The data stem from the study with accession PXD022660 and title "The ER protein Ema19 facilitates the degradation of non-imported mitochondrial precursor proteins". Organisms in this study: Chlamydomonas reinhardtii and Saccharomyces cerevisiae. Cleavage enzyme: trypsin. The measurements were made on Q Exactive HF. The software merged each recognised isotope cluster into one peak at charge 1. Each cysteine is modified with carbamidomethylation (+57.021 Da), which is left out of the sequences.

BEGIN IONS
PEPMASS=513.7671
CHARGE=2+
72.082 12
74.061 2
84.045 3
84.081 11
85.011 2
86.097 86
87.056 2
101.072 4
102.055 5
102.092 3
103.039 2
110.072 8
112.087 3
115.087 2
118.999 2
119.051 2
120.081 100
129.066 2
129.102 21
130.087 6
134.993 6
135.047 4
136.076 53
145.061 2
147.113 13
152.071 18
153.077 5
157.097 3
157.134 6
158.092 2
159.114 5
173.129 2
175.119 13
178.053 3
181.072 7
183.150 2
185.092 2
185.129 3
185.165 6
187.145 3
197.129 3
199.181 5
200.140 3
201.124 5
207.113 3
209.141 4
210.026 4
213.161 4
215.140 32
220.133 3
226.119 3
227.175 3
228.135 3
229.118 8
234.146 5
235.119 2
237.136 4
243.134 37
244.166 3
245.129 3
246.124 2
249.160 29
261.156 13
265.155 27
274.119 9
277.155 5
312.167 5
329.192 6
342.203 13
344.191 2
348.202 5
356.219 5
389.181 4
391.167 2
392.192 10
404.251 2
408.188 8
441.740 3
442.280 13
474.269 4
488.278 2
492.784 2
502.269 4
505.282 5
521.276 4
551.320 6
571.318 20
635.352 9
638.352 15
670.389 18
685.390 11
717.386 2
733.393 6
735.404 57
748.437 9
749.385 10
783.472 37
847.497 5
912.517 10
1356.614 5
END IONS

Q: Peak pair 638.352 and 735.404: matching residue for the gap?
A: gap=97.052; residue=proline (P); residue mass=97.053

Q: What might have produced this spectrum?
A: GSFPSFGLSK (prob. 0.99)

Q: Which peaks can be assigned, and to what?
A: [(147.11, "y1"), (234.15, "y2"), (404.25, "y4"), (551.32, "y5"), (638.35, "y6"), (735.40, "y7"), (441.74, "y8++"), (145.06, "b2"), (389.18, "b4"), (129.10, "y1-H2O"), (130.09, "y1-NH3"), (274.12, "b3-H2O"), (502.27, "int PSFGL"), (84.08, "Imm-K-NH3"), (86.10, "Imm-L/I"), (120.08, "Imm-F")]

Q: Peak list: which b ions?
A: b2 and b4.

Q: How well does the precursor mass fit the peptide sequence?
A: A theoretical m/z of 513.7664 puts the error at +1.4 ppm.

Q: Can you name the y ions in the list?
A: y1, y2, y4, y5, y6, y7 and y8.